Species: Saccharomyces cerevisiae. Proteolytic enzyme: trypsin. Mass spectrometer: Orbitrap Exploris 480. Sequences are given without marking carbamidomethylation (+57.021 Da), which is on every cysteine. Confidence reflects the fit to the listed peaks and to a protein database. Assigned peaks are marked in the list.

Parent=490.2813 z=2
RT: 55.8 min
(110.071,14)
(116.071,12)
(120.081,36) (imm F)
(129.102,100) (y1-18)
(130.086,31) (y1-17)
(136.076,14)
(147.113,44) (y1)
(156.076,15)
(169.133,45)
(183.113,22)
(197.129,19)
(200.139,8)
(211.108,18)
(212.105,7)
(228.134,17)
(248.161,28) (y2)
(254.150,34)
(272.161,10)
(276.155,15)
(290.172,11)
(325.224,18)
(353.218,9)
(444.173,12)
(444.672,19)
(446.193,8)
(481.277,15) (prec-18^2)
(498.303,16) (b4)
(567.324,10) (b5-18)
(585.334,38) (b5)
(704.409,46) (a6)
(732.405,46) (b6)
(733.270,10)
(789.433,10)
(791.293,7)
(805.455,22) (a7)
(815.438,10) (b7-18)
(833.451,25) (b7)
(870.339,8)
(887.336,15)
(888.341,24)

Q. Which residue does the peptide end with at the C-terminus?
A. It is lysine (K).

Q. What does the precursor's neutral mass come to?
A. Mass (neutral) 978.548 Da, computed as (m/z − 1.00728) × 2.

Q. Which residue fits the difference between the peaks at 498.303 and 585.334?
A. The interval measures 87.031 and matches serine (S), residue mass 87.032.

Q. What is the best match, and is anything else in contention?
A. RVLESFTK, near certain, 99%

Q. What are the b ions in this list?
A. b4, b5, b6 and b7.